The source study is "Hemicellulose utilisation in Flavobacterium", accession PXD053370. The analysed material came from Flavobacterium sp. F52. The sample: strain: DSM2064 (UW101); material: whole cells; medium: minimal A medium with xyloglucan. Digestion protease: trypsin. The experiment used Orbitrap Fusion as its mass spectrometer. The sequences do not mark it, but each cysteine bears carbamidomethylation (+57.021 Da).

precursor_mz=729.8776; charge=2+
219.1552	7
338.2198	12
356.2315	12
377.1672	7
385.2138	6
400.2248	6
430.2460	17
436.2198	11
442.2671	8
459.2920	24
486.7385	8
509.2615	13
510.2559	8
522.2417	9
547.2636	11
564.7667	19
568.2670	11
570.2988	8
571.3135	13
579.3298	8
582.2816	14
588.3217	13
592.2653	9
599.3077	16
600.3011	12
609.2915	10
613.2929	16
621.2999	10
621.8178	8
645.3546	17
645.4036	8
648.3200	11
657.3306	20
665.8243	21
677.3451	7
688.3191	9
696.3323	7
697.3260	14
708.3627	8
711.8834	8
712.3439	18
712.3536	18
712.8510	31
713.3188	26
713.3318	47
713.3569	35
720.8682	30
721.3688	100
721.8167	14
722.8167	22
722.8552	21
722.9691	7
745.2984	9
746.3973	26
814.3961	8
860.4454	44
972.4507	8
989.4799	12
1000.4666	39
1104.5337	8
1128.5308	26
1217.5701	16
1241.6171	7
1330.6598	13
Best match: KLNNENTGEQLAK
Probability: 99%
Modified residues: none
Theoretical neutral mass: 1457.7474 Da
Mass error: -4.6 ppm
Share of listed intensity explained: 57%
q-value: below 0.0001
Annotated peaks:
219.1552	7 <?>
338.2198	12 <b3-H2O>
356.2315	12 <b3>
377.1672	7 <?>
385.2138	6 <?>
400.2248	6 <?>
430.2460	17 <?>
436.2198	11 <b8^2>
442.2671	8 <y4-NH3>
459.2920	24 <y4>
486.7385	8 <y9-NH3^2>
509.2615	13 <?>
510.2559	8 <?>
522.2417	9 <?>
547.2636	11 <?>
564.7667	19 <b10^2>
568.2670	11 <?>
570.2988	8 <?>
571.3135	13 <y5-NH3>
579.3298	8 <?>
582.2816	14 <b5-NH3>
588.3217	13 <?>
592.2653	9 <?>
599.3077	16 <b5>
600.3011	12 <?>
609.2915	10 <y11^2>
613.2929	16 <?>
621.2999	10 <b11^2>
621.8178	8 <?>
645.3546	17 <y6>
645.4036	8 <?>
648.3200	11 <b12-NH3^2>
657.3306	20 <y12-NH3^2>
665.8243	21 <y12^2>
677.3451	7 <?>
688.3191	9 <?>
696.3323	7 <b6-NH3>
697.3260	14 <?>
708.3627	8 <?>
711.8834	8 <?>
712.3439	18 <?>
712.3536	18 <?>
712.8510	31 <?>
713.3188	26 <?>
713.3318	47 <?>
713.3569	35 <b6>
720.8682	30 <precursor-H2O^2>
721.3688	100 <precursor-NH3^2>
721.8167	14 <?>
722.8167	22 <?>
722.8552	21 <?>
722.9691	7 <?>
745.2984	9 <?>
746.3973	26 <y7>
814.3961	8 <b7>
860.4454	44 <y8>
972.4507	8 <y9-NH3>
989.4799	12 <y9>
1000.4666	39 <b9>
1104.5337	8 <?>
1128.5308	26 <b10>
1217.5701	16 <y11>
1241.6171	7 <b11>
1330.6598	13 <y12>